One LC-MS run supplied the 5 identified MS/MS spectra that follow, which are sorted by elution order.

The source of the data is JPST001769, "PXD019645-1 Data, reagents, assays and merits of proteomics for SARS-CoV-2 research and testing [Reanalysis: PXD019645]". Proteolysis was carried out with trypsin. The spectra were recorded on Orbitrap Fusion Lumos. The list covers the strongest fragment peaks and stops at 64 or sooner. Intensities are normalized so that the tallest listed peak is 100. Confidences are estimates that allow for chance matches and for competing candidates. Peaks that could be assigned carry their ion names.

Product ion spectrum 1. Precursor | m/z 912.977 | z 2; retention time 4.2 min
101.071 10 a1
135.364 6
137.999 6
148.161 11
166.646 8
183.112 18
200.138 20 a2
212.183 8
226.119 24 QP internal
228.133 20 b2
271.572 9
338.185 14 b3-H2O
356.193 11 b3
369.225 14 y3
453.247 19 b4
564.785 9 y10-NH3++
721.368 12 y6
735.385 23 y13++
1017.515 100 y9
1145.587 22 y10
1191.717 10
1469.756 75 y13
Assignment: QVQPQVQPQAHSQPPR (90%)
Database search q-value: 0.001
Order not shown by the fragments: Q1-V2, Q5-V6, P8-A10, H11-Q13, P14-R16

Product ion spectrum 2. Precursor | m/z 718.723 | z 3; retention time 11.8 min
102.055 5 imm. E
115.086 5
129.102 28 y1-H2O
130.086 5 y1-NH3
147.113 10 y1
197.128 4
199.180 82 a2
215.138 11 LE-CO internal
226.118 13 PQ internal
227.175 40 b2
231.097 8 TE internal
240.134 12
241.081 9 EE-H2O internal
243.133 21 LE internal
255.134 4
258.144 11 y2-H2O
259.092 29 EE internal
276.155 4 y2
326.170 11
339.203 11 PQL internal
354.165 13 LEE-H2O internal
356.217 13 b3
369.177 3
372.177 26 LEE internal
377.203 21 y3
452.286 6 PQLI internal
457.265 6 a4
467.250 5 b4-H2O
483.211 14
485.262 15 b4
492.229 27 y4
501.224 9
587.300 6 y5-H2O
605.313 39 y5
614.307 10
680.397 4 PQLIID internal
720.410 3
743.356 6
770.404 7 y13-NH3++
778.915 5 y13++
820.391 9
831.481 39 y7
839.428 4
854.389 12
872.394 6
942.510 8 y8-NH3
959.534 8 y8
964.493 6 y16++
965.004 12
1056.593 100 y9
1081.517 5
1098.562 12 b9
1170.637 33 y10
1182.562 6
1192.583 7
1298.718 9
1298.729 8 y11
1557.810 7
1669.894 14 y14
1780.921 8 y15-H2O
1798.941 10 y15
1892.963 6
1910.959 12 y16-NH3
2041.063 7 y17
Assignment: LLEEIEEKNPQLIIDTEK (99%)
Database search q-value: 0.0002
Order not shown by the fragments: none

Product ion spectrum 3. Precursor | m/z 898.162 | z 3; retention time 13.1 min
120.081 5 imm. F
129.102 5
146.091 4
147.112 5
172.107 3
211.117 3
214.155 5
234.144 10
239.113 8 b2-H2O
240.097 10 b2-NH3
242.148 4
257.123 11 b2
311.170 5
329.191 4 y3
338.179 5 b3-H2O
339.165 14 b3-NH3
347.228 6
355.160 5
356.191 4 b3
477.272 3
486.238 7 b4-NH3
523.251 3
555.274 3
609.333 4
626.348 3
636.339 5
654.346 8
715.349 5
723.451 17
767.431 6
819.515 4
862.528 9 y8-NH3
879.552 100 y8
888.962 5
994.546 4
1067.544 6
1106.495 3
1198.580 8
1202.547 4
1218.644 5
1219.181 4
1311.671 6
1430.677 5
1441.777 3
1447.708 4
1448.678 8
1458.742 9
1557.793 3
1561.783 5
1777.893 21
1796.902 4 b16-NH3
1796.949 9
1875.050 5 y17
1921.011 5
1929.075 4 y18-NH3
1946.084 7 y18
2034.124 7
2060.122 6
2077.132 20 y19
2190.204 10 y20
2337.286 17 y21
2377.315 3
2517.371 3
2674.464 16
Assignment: QQVFIMAATNRPDIIDPAILRPGR (90%)
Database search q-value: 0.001
Order not shown by the fragments: A8-D16, P17-R21, P22-R24

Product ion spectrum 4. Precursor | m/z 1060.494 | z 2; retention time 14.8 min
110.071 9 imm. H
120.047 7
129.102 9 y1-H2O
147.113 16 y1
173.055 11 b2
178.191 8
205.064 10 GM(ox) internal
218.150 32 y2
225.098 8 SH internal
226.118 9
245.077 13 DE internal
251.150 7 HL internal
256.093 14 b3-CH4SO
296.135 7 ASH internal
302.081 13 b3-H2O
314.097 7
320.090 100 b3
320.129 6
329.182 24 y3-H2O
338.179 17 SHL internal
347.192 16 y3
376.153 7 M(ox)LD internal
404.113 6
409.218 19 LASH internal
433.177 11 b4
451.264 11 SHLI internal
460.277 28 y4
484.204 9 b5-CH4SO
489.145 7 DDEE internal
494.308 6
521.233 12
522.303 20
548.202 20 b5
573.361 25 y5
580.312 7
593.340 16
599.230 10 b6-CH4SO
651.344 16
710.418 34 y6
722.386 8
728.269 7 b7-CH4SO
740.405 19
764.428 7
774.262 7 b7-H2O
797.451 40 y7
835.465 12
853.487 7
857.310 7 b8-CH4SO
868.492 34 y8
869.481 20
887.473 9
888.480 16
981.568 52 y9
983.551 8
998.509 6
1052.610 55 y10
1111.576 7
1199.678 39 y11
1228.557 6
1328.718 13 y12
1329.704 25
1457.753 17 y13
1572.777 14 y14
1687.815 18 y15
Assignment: DGM(ox)LDDEEFALASHLIEAK (99%)
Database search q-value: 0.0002
Order not shown by the fragments: D1-G2

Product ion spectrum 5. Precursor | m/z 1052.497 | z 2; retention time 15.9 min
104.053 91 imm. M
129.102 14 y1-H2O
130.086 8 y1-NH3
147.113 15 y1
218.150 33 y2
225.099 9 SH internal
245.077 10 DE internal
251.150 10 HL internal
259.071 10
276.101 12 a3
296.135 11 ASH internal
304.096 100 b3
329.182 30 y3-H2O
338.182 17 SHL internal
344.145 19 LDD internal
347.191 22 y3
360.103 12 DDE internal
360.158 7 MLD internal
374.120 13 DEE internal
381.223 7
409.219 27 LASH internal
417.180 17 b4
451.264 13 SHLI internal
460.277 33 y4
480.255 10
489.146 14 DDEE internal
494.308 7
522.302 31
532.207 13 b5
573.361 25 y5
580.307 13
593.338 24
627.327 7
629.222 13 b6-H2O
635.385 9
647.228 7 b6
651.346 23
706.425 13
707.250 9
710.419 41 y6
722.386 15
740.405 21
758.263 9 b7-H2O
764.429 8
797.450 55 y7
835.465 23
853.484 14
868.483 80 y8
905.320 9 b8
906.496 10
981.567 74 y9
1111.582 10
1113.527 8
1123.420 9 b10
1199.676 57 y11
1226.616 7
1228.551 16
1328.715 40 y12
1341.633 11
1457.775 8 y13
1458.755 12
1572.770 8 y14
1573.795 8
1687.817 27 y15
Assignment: DGMLDDEEFALASHLIEAK (99%)
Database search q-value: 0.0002
Order not shown by the fragments: D1-M3, F9-A10